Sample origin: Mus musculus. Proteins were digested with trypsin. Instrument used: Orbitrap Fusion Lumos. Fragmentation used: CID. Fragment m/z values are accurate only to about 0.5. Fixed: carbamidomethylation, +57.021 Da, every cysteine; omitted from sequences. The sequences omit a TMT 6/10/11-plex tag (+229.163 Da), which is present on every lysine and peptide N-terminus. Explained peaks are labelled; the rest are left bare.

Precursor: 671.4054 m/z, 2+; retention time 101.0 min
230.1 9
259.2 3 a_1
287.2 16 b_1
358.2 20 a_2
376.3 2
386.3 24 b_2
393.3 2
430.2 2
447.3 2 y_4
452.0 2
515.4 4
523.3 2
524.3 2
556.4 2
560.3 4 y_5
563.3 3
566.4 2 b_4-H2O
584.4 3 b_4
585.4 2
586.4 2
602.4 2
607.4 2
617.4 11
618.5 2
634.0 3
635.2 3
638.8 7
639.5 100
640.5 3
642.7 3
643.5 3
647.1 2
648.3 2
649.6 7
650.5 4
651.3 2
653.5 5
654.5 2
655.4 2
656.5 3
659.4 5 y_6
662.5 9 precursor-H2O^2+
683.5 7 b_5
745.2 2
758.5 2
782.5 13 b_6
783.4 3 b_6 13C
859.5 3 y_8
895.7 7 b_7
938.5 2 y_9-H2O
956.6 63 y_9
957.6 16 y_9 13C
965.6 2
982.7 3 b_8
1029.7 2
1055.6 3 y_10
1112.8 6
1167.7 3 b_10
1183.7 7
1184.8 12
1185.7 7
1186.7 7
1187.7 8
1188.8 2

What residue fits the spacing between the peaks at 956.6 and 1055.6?
The gap equals 99.0 and corresponds to valine (V), which has a residue mass of 99.1.

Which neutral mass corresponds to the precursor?
1340.796 Da [(m/z − 1.00728) × 2].

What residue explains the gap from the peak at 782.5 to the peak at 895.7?
A residue mass of 113.1, that of leucine or isoleucine (L/I), matches the observed gap of 113.2.

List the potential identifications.
GVPTVVISQGR - very strong, 99%

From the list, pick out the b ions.
b1, b2, b4, b5, b6, b7, b8 and b10.

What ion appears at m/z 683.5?
The peak at m/z 683.5 is b_5: the first 5 residues (GVPTV), charge 1+.

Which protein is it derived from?
Dihydropyrimidinase-related protein 4 (Dpysl4, O35098), residues 441 to 451.

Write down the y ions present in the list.
y4, y5, y6, y8, y9 and y10.